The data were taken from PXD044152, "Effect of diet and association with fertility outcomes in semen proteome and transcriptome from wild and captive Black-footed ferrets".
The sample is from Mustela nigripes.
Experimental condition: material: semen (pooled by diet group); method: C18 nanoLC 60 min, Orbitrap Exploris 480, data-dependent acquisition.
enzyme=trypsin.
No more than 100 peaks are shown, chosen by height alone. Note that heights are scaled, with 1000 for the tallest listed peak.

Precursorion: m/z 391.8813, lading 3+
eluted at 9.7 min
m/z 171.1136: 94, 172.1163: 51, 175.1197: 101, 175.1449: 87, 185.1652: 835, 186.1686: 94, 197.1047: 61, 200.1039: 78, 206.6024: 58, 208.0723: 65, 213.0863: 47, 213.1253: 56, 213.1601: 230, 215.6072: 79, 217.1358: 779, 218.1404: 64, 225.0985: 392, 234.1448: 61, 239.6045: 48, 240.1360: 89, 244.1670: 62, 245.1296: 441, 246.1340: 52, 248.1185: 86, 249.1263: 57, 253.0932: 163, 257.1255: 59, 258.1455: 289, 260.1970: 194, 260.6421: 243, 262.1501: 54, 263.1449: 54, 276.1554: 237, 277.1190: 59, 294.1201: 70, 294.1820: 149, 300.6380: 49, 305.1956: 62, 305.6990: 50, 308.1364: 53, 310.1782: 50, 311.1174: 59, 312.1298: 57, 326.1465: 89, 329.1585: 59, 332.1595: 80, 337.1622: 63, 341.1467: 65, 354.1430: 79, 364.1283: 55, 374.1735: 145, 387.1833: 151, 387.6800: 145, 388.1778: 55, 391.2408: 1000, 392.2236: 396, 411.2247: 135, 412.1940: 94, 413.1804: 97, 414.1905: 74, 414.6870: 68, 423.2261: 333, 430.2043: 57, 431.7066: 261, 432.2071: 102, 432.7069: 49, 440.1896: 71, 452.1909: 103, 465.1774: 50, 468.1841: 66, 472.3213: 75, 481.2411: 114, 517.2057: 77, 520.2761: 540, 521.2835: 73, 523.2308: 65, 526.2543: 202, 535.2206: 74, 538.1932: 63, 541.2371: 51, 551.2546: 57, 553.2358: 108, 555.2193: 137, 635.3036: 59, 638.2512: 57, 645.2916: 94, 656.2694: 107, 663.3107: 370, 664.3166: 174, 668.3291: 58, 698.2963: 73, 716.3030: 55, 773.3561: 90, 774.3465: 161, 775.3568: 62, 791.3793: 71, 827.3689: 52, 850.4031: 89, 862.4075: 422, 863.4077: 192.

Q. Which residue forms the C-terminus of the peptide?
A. Lysine (K)

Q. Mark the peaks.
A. 310.1782 is y_2, 411.2247 is y_3, 526.2543 is y_4, 663.3107 is y_5, 332.1595 is y_5++, 862.4075 is y_7, 431.7066 is y_7++, 481.2411 is y_8++, 213.1601 is b_2, 773.3561 is y_6-H2O, 774.3465 is y_6-NH3, 387.1833 is y_6-H2O++, 387.6800 is y_6-NH3++, 185.1652 is a_2, 337.1622 is int AQH, 354.1430 is int HDT, 452.1909 is int AQHD, 517.2057 is int HDTY, 186.1686 is a_2 13C, 388.1778 is y_6-NH3++ 13C, 432.2071 is y_7++ 13C, 432.7069 is y_7++ 13C2, 664.3166 is y_5 13C, 775.3568 is y_6-NH3 13C, 863.4077 is y_7 13C

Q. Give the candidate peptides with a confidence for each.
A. VLVAQHDTYK
Confidence: 99%
Lower-ranked matches: n/a
Further peaks fit a co-eluting peptide: TSHSQDPFEK [z=3] - 276.1554 is y_2, 326.1465 is b_3, 413.1804 is b_4, 423.2261 is y_3, 520.2761 is y_4, 541.2371 is b_5, 635.3036 is y_5, 656.2694 is b_6